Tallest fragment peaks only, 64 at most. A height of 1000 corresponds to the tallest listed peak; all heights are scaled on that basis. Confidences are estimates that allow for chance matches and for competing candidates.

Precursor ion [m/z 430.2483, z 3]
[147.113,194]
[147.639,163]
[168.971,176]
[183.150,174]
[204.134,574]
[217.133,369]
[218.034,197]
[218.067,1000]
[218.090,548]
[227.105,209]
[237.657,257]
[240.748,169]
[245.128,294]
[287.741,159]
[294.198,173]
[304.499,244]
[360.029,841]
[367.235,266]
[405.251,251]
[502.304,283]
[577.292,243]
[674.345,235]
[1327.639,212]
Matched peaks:
  147.113 y1+ +K
  204.134 y2+ +G
  577.292 y5+ +FPE
  674.345 y6+ +P
  405.251 b3+ +YKL
  502.304 b4+ +P
Peptide matches:
1. YKLPIPFPEGK (99%)
PTMs: none
Elemental formula: C64H97N13O15
Monoisotopic mass: 1287.7227 Da
Protein match: Serine/threonine-protein kinase VRK2 (VRK2, Q86Y07)
Location: 9-19
Protein's organism: Homo sapiens
Observed mass: 1287.723 Da

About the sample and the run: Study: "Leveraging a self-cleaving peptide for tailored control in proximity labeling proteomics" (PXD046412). The sample comes from Homo sapiens. Sample conditions: material: cells; extract: streptavidin pull-down of biotinylated proteins. The digesting enzyme was trypsin. Mass spectrometer: Q Exactive HF. Peaks come from MaxQuant's processed lists, in which most multiply charged fragments are given as 1+.